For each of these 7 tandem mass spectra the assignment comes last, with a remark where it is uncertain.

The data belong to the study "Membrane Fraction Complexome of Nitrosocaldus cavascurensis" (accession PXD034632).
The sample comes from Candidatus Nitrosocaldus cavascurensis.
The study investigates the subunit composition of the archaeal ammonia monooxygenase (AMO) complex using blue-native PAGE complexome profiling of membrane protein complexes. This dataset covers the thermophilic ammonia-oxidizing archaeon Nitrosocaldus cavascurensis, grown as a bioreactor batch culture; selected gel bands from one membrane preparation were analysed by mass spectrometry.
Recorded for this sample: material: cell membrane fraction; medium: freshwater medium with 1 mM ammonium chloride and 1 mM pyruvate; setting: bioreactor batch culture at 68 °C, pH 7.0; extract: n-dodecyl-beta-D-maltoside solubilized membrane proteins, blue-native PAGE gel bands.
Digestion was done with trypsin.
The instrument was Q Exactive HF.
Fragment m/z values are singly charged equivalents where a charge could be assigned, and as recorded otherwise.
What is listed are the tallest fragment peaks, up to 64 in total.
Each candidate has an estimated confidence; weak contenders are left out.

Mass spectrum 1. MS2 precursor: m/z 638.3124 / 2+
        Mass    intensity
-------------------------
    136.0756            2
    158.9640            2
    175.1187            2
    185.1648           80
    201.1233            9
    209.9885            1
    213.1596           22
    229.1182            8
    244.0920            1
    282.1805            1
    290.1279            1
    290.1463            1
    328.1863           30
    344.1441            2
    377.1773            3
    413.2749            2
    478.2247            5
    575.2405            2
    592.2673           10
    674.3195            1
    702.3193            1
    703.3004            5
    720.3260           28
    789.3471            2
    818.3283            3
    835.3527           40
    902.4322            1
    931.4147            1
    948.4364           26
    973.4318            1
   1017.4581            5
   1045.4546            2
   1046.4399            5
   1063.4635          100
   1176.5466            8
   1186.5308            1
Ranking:
1. VIDLDQNTSS[Formyl]R (confidence 0.85)
2. VIDLDQNTS[Formyl]SR (confidence 0.05)
These differ only in where the modification sits.
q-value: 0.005
Annotated peaks (top candidate):
- 1063.4635: y9
- 185.1648: a2
- 835.3527: y7
- 328.1863: b3
- 720.3260: y6
- 948.4364: y8
- 213.1596: b2
- 592.2673: y5
- 201.1233: int ID-CO
- 1176.5466: y10
- 229.1182: int ID
- 703.3004: y6-NH3
- 1046.4399: y9-NH3
- 478.2247: y4
- 377.1773: y3
- 818.3283: y7-NH3
- 1045.4546: y9-H2O
- 175.1187: y1
- 344.1441: int DLD
- 575.2405: y5-NH3
- 244.0920: int DQ
- 702.3193: y6-H2O
- 290.1463: y2
- 931.4147: y8-NH3

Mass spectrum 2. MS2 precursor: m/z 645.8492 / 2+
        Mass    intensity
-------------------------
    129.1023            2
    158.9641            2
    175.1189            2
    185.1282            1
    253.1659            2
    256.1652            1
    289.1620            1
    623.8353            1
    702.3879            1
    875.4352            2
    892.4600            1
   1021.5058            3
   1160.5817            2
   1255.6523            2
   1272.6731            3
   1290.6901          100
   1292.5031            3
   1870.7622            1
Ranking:
1. LREW[Trp->Kynurenin]ANTLAGR (confidence 0.40)
2. none of these (confidence 0.60)
Annotated peaks:
- 1290.6901: prec
- 1021.5058: y9
- 253.1659: b2-NH3
- 875.4352: b7
- 1160.5817: y10-NH3
- 175.1189: y1
- 702.3879: y7
- 892.4600: y8

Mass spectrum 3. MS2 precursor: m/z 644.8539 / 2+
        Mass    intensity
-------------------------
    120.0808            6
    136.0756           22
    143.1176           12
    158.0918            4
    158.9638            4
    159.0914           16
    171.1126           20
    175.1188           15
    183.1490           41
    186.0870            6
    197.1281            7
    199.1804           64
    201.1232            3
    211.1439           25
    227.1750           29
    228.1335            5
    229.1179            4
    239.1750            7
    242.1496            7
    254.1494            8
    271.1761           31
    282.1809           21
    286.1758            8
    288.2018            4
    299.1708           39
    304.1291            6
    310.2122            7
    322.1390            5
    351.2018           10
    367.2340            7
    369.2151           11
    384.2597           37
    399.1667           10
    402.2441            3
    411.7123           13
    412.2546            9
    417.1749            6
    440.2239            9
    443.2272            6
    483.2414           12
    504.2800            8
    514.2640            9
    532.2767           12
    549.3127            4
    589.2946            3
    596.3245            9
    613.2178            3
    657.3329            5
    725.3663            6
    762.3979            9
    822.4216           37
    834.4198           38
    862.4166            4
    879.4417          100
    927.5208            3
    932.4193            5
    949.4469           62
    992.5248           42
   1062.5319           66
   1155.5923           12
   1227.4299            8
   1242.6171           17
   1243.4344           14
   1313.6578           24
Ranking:
1. LIIDGNNFNLR (confidence 0.99)
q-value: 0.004
Annotated peaks:
- 1062.5319: y9
- 199.1804: a2
- 949.4469: y8
- 834.4198: y7
- 271.1761: y2-NH3
- 227.1750: b2
- 175.1188: y1
- 120.0808: F immonium
- 932.4193: y8-NH3
- 288.2018: y2
- 549.3127: y4
- 158.0918: y1-NH3
- 402.2441: y3

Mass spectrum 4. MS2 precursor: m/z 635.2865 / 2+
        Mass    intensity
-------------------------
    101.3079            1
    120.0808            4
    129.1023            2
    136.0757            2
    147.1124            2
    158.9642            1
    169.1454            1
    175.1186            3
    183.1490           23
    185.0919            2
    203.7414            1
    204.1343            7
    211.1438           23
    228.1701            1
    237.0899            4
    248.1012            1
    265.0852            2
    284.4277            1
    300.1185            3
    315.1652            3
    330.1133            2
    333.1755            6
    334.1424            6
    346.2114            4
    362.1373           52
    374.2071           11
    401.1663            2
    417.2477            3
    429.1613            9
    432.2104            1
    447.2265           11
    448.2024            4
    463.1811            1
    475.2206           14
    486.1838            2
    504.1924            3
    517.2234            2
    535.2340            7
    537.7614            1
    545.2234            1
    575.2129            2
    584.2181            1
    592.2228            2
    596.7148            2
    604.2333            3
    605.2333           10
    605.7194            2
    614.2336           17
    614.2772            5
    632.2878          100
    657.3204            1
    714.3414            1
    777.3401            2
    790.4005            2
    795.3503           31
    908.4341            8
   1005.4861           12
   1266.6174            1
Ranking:
1. C[Trioxidation]LPLYPSDEGK (confidence 0.85)
2. none of these (confidence 0.15)
Annotated peaks:
- 632.2878: y6
- 362.1373: b3
- 795.3503: y7
- 211.1438: int LP
- 183.1490: int LP-CO
- 475.2206: b4
- 1005.4861: y9
- 447.2265: a4
- 374.2071: int PLY
- 429.1613: int PSDE
- 908.4341: y8
- 535.2340: y5
- 204.1343: y2
- 334.1424: a3
- 333.1755: y3
- 614.2772: y6-H2O
- 448.2024: y4
- 237.0899: a2
- 315.1652: y3-H2O
- 300.1185: int PSD
- 136.0757: Y immonium
- 486.1838: int PSDEG
- 129.1023: y1-H2O
- 147.1124: y1
- 265.0852: b2
- 777.3401: y7-H2O
- 517.2234: y5-H2O
- 185.0919: int PS
- 463.1811: int YPSD

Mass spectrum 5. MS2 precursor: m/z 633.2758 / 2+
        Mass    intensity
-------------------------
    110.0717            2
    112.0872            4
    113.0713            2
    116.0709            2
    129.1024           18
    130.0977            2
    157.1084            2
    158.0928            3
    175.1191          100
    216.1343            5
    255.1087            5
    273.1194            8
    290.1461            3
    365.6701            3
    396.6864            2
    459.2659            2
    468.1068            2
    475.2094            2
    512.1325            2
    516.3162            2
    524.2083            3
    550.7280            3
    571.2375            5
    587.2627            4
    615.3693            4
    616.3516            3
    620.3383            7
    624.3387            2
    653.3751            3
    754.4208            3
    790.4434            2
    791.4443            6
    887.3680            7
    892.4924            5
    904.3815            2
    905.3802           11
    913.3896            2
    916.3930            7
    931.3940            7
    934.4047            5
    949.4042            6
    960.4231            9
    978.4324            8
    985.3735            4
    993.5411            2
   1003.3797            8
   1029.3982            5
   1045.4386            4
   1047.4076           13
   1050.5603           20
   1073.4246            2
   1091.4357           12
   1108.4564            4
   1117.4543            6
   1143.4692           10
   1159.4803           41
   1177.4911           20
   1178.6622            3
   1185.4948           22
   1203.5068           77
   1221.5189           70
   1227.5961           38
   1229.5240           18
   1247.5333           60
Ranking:
1. TGEGETHLIDR plus a calcium ion in place of two protons (+37.947 Da), site not determined (confidence 0.90)
Annotated peaks:
- 175.1191: y1
- 1091.4357: b10
- 960.4231: y8-H2O
- 978.4324: y8
- 273.1194: y2-NH3
- 112.0872: R-NH3 immonium
- 158.0928: y1-NH3
- 290.1461: y2
- 653.3751: y5
- 754.4208: y6
- 512.1325: b5
- 110.0717: H immonium
- 516.3162: y4
- 904.3815: y7-NH3
- 1073.4246: b10-H2O
- 157.1084: y1-H2O

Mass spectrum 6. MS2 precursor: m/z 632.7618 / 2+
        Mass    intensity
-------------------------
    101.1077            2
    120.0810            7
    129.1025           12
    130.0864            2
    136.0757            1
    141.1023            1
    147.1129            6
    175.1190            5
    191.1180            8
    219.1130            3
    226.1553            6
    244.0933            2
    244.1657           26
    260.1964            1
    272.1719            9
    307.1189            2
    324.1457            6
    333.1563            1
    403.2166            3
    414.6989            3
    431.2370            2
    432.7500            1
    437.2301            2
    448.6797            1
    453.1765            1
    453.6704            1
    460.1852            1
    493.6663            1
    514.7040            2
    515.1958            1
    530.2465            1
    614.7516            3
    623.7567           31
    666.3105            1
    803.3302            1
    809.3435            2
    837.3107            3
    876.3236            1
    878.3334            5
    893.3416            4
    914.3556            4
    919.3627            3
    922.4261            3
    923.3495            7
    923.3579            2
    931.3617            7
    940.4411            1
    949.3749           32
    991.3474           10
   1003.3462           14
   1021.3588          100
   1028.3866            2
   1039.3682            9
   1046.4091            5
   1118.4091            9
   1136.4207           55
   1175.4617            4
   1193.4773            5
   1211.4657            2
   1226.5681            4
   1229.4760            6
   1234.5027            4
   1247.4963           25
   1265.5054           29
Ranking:
1. AFNEVYGSDPK and a calcium ion in place of two protons (+37.947 Da), position not fixed by the fragments (confidence 0.90)
Annotated peaks:
- 1021.3588: b9
- 623.7567: prec-H2O++
- 244.1657: y2
- 1003.3462: b9-H2O
- 129.1025: y1-H2O
- 1118.4091: b10
- 191.1180: a2
- 120.0810: F immonium
- 147.1129: y1
- 226.1553: y2-H2O
- 1193.4773: y10
- 1046.4091: y9
- 1175.4617: y10-H2O
- 914.3556: y8-H2O
- 219.1130: b2
- 244.0933: int NE
- 101.1077: K immonium
- 130.0864: y1-NH3
- 514.7040: y9-H2O++
- 333.1563: b3
- 515.1958: y9-NH3++
- 136.0757: Y immonium
- 803.3302: y7

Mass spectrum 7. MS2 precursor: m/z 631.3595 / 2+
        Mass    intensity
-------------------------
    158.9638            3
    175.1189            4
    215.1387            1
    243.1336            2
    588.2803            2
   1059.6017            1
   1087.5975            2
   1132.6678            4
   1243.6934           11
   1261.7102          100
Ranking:
1. EIVLLPESLAR plus a sodium ion in place of a proton (+21.982 Da), site not determined (confidence 0.30)
2. none of these (confidence 0.70)
Annotated peaks:
- 1261.7102: prec
- 1132.6678: y10
- 175.1189: y1
- 243.1336: b2
- 1087.5975: b10
- 215.1387: a2
- 1059.6017: a10